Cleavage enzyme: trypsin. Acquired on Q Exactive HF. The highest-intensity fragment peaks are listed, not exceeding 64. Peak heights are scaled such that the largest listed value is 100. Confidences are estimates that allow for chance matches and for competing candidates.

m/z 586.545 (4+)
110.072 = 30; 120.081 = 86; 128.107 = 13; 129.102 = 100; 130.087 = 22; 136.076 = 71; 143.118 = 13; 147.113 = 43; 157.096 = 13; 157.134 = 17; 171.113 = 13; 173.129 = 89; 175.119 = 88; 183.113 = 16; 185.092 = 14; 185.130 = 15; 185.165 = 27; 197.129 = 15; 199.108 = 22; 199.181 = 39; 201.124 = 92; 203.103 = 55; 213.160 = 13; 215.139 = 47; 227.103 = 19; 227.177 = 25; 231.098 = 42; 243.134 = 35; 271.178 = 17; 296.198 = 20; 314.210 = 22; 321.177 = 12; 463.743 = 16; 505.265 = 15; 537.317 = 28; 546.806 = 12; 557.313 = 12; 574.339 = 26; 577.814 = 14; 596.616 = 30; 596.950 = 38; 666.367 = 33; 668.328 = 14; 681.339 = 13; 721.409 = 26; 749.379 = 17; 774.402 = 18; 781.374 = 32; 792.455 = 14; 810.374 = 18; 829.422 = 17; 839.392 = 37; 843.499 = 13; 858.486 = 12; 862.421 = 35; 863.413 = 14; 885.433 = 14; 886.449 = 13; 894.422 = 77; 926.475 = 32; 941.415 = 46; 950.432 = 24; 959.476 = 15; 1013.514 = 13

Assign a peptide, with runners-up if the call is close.
ISILEPETGKDM(+15.99)SPYEAYKR
P(correct): 0.99

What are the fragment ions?
175.119 [y1], 537.317 [y4], 666.367 [y5], 829.422 [y6], 926.475 [y7], 463.743 [y7(2+)], 1013.514 [y8], 781.374 [y13(2+)], 894.422 [y15(2+)], 596.616 [y15(3+)], 201.124 [b2], 314.210 [b3], 749.379 [y13-64(2+)], 862.421 [y15-64(2+)], 950.432 [y16-17(2+)], 183.113 [b2-18], 296.198 [b3-18], 173.129 [a2], 136.076 [imm Y], 596.950 [y15(3+) M+1]